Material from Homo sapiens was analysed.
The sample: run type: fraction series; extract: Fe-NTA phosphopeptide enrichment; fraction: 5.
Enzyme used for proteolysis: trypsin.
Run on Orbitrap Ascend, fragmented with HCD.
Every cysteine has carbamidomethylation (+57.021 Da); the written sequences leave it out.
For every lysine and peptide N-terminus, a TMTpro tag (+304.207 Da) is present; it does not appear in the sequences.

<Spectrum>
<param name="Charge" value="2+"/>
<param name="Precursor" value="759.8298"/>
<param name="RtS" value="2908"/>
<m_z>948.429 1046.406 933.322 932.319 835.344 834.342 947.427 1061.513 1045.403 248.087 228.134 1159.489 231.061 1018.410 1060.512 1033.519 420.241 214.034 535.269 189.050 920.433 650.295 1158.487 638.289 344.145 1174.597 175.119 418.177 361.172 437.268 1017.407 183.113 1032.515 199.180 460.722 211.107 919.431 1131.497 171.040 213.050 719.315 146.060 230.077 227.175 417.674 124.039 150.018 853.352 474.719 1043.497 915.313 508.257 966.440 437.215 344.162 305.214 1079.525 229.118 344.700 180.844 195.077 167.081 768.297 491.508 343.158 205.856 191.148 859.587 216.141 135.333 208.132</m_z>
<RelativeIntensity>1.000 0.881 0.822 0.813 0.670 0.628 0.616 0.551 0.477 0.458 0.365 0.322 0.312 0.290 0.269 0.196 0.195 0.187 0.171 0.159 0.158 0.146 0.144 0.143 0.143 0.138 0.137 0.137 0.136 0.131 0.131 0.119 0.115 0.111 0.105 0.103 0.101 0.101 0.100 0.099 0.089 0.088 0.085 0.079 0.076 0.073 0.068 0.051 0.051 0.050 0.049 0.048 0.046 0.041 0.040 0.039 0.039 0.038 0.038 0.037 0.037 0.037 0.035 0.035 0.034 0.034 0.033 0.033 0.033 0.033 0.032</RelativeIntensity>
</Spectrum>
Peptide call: DDDS(ph)DLILND
Conf.: very high
Elemental formula: C53[13C]7H97N12[15N]2O29P
Precursor mass error: -0.6 ppm
Intensity explained: 48%
Backbone bonds with an ion: 7 of 9
From protein: Sodium/hydrogen exchanger 6 (SLC9A6, Q92581)
Location: 618-627
Protein's organism: Homo sapiens
Precursor neutral mass: 1517.645 Da
Order not fixed by the main ion series: S4-D5, N9-D10
Matched peaks: {"y2-H2O": 230.077, "y2-NH3": 231.061, "y2": 248.087, "cleaved tag": 305.214, "y3-H2O": 343.158, "y3-NH3": 344.145, "y3": 361.172, "b1": 420.241, "b2": 535.269, "b3": 650.295, "b4-H3PO4": 719.315, "b5-H3PO4": 834.342, "b5-H3PO4 isotope": 835.344, "b5": 932.319, "b5 isotope": 933.322, "b6-H3PO4": 947.427, "a6": 1017.407, "b6": 1045.403, "b7-H3PO4": 1060.512, "b7": 1158.487}